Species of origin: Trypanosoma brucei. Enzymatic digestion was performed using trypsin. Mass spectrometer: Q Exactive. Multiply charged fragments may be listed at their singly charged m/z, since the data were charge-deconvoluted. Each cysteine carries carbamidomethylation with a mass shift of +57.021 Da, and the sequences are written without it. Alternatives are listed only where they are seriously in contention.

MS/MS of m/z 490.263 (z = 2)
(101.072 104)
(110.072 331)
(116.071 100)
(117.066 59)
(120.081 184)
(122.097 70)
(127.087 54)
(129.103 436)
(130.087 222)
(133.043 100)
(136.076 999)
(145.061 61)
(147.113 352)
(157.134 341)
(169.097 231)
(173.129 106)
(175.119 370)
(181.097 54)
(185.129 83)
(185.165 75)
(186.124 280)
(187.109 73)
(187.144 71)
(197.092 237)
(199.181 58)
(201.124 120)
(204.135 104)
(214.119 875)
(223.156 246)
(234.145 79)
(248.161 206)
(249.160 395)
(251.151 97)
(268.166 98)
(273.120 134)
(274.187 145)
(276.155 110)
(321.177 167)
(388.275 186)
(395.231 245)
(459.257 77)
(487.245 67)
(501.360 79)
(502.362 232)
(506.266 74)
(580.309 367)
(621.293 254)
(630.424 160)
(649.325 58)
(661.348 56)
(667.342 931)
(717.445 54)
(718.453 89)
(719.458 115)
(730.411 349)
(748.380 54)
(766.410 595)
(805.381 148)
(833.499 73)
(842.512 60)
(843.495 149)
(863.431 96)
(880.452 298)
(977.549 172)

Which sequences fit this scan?
VNVSGQFTK (prob. 99%)

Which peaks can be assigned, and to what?
147.113 y1+
248.161 y2+
395.231 y3+
580.309 y5+
667.342 y6+
766.410 y7+
880.452 y8+
214.119 b2+
129.103 y1-H2O+
130.087 y1-NH3+
506.266 y4-NH3+
649.325 y6-H2O+
863.431 y8-NH3+
197.092 b2-NH3+
186.124 a2+
273.120 int SGQ
101.072 Q immonium
120.081 F immonium